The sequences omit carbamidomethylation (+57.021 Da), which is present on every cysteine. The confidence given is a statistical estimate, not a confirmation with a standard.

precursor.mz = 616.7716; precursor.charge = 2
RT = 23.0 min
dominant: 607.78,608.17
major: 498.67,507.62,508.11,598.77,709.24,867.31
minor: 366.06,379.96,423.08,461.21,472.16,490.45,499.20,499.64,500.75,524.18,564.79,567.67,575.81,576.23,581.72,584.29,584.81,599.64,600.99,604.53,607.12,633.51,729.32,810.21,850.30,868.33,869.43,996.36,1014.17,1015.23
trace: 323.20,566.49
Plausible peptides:
1. AFM(ox)GTTFDNGR (very high)
Formula: C52H77N15O18S; Mass error: -0.4 ppm; Intensity explained: 62%; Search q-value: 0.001; Protein: Galectin (A0AAU7BBE0); Neutral mass: 1231.529 Da; Residues whose order the peaks leave open: A1-F2, D8-R11
Peak labels:
366.06,b3
423.08,b4
461.21,y4
498.67,y9-H2O^2
507.62,y9^2
524.18,b5
607.12,b6-H2O
607.78,precursor-H2O^2
608.17,y5
709.24,y6
810.21,y7
850.30,y8-NH3
867.31,y8
868.33,y8 isotope
996.36,y9-H2O

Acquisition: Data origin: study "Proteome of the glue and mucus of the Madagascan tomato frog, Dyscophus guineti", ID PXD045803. organism=Dyscophus guineti. Recorded for this sample: time: adult. The digesting enzyme was trypsin. Data acquired on Q Exactive. Expect fragment mass errors of up to 0.5 m/z.